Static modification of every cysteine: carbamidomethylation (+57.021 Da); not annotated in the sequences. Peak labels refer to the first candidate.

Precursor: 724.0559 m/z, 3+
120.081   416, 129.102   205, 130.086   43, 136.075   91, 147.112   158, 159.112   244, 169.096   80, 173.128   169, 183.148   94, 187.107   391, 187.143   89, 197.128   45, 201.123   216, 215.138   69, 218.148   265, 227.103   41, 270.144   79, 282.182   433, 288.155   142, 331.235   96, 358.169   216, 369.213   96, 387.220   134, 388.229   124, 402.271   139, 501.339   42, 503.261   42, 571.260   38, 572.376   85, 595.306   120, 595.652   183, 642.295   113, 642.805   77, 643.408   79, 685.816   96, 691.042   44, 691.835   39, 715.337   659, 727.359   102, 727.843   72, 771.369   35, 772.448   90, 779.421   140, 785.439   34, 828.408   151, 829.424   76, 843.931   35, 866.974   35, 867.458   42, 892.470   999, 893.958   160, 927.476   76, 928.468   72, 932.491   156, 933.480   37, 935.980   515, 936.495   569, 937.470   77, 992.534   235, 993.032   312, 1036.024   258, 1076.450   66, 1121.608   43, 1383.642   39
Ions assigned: 129.102 y1-H2O+, 130.086 y1-NH3+, 147.112 y1+, 159.112 a2+, 169.096 b2-H2O+, 187.107 b2+, 201.123 y2-NH3+, 218.148 y2+, 227.103 int(PE), 270.144 int(SLS-H2O), 282.182 b3-H2O+, 288.155 int(SLS), 331.235 y3+, 369.213 b4-H2O+, 387.220 b4+, 402.271 y4+, 501.339 y5+, 572.376 y6+, 595.306 b6-H2O+, 643.408 y7+, 772.448 y8+, 779.421 y14++, 843.931 y15++, 892.470 y16++, 927.476 y17-NH3++, 932.491 y9+, 935.980 y17++, 992.534 y18++, 993.032 y18++ isotope
Rank 1: VSLSPELRDQICEAAVALAK
Conf.: secure
Other possibilities: -
PTMs: only the fixed ones
Calculated mass: 2169.1464 Da
Intensity explained: 56%
Cleavages seen: 14 of 19
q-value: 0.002
Protein: Pyruvate carboxylase (pyc, Q9KWU4)
Location: 250-269
Organism: Bacillus subtilis
Observed mass: 2169.146 Da
Order not fixed by the main ion series: V1-S2, L7-I11

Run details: Derived from Bacillus subtilis. The study compares the proteome of Bacillus subtilis grown in two biofilm modes, pellicle biofilm and swarming, and the bacterial response to cerium oxide and SiO2 nanoparticles at high and low concentrations in each mode. Shotgun proteomics was used to find differences linked to growth mode, such as sporulation, and to nanoparticle exposure, such as iron homeostasis. Cell pellets lysed in urea/CTAB buffer, proteins embedded in photopolymerised polyacrylamide plugs, reduced, alkylated, in-gel trypsin digestion; nanoLC C18 (nanoACQUITY) coupled to Q Exactive Plus, positive mode, top-10 data-dependent HCD. The sample: strain: NCIB3610. Protein digestion was performed with trypsin.